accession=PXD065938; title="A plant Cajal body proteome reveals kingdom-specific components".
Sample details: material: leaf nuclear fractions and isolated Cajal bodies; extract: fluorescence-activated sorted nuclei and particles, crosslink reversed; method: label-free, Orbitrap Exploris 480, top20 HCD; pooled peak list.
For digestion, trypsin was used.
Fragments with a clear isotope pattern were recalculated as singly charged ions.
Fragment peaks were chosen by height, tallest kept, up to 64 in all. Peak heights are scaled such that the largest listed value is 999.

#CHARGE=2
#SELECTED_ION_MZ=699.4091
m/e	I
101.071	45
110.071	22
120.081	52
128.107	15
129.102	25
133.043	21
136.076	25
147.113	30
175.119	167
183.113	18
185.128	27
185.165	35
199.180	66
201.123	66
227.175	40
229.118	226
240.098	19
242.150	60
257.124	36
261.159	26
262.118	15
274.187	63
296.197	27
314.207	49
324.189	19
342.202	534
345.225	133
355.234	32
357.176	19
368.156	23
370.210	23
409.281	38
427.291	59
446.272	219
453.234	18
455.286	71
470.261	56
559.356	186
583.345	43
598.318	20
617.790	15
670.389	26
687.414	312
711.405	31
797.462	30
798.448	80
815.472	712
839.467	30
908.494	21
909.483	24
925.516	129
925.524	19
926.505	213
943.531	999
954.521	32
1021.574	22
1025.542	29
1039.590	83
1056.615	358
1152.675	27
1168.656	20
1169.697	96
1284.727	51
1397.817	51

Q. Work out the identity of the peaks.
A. 101.071 (Imm-Q) | 175.119 (y1) | 199.180 (internal LL-28) | 201.123 (a2) | 227.175 (internal LL) | 229.118 (b2) | 242.150 (internal LQ) | 257.124 (internal QQ) | 274.187 (y2) | 314.207 (a3) | 324.189 (b3-18) | 342.202 (b3) | 345.225 (y3) | 355.234 (internal LLQ) | 370.210 (internal LQQ) | 427.291 (a4) | 446.272 (y4) | 455.286 (b4) | 470.261 (internal DLLQ) | 559.356 (y5) | 583.345 (b5) | 670.389 (y6-17) | 687.414 (y6) | 711.405 (b6) | 797.462 (y7-18) | 798.448 (y7-17) | 815.472 (y7) | 839.467 (b7) | 925.524 (y8-18) | 926.505 (y8-17) | 943.531 (y8) | 1039.590 (y9-17) | 1056.615 (y9) | 1152.675 (y10-17) | 1169.697 (y10) | 1284.727 (y11) | 1397.817 (parent)

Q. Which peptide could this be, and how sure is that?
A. {"LDLLQQQLTAVR": 0.99}

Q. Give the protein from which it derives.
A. Interferon-induced guanylate-binding protein 1-like (LOC104213313, A0A1U7VGX1, Nicotiana sylvestris), residues 937 to 948; it is shared, with other genes numbering 2.

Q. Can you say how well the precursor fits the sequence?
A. Theoretical m/z 699.4092; mass error -0.1 ppm.

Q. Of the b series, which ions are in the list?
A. b2, b3, b4, b5, b6 and b7.